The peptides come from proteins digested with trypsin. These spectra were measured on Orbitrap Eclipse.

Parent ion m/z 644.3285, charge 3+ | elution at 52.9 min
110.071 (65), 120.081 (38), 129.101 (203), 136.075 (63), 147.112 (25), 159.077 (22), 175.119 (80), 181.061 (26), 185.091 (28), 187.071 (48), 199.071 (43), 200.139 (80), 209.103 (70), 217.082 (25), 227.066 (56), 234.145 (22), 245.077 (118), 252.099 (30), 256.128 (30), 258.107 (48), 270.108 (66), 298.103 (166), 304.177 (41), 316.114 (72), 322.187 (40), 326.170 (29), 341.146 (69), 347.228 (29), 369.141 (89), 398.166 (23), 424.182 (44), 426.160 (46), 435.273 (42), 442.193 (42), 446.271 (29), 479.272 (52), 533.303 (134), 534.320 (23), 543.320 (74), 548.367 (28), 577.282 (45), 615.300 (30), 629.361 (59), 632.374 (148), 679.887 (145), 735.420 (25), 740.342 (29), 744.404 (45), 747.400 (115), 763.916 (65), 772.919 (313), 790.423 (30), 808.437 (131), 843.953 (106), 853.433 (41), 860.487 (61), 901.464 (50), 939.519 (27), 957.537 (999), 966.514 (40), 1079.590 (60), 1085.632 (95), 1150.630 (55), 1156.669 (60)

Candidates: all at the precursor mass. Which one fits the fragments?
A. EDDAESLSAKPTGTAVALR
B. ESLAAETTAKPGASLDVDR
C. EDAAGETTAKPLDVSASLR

(C)
A count of matched b and y ions gives 4 for A, 3 for B and 20 for C.

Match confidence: confident, 99%
Labelled peaks: SA internal (159.077), y1 (175.119), DA internal (187.071), AK internal (200.139), a2 (217.082), b2-18 (227.066), b2 (245.077), DAA internal (258.107), b3-18 (298.103), b3 (316.114), PLD internal (326.170), b4-18 (369.141), b5-18 (426.160), y4 (446.271), y9(2+) (479.272), y5 (533.303), y10-18(2+) (534.320), y10(2+) (543.320), y12(2+) (629.361), y6 (632.374), y13(2+) (679.887), y14(2+) (744.404), y7 (747.400), y15-18(2+) (763.916), y15(2+) (772.919), y16(2+) (808.437), y17(2+) (843.953), y8 (860.487), y18(2+) (901.464), y9-18 (939.519), y9 (957.537), y10 (1085.632), y11 (1156.669)